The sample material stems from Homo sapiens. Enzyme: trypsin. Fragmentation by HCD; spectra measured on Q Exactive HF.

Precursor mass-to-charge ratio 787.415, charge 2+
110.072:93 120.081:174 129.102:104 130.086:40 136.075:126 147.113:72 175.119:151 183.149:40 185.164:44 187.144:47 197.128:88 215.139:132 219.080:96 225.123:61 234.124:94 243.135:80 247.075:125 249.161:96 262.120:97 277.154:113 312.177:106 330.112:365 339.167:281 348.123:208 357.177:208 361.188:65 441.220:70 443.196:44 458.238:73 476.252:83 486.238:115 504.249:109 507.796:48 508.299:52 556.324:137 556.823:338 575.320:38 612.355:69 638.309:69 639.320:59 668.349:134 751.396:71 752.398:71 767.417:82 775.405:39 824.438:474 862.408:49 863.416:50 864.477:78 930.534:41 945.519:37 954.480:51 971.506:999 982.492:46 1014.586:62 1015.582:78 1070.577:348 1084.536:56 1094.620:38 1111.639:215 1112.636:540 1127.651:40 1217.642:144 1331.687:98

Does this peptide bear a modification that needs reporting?
The answer is no.

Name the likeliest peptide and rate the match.
ELNFVFGVNIEHR
Confidence: very strong

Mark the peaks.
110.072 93 imm H
120.081 174 imm F
129.102 104 n/a
130.086 40 n/a
136.075 126 n/a
147.113 72 n/a
175.119 151 y1
183.149 40 n/a
185.164 44 n/a
187.144 47 n/a
197.128 88 n/a
215.139 132 a2
219.080 96 n/a
225.123 61 b2-H2O
234.124 94 NF-CO internal
243.135 80 b2
247.075 125 n/a
249.161 96 n/a
262.120 97 NF internal
277.154 113 n/a
312.177 106 y2
330.112 365 n/a
339.167 281 b3-H2O
348.123 208 n/a
357.177 208 b3
361.188 65 NFV internal
441.220 70 y3
443.196 44 n/a
458.238 73 n/a
476.252 83 a4
486.238 115 b4-H2O
504.249 109 b4
507.796 48 n/a
508.299 52 n/a
556.324 137 n/a
556.823 338 n/a
575.320 38 n/a
612.355 69 n/a
638.309 69 n/a
639.320 59 n/a
668.349 134 y5
751.396 71 n/a
752.398 71 n/a
767.417 82 y6
775.405 39 n/a
824.438 474 y7
862.408 49 n/a
863.416 50 n/a
864.477 78 n/a
930.534 41 n/a
945.519 37 n/a
954.480 51 y8-NH3
971.506 999 y8
982.492 46 n/a
1014.586 62 n/a
1015.582 78 n/a
1070.577 348 y9
1084.536 56 n/a
1094.620 38 n/a
1111.639 215 n/a
1112.636 540 n/a
1127.651 40 n/a
1217.642 144 y10
1331.687 98 y11

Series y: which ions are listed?
y1, y2, y3, y5, y6, y7, y8, y9, y10 and y11.

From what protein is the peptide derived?
ATPase MORC2 (MORC2, Q9Y6X9), residues 365 to 377.

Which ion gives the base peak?
Ion: y8. m/z: 971.506. Corresponds to the last 8 residues (FGVNIEHR), charge 1+.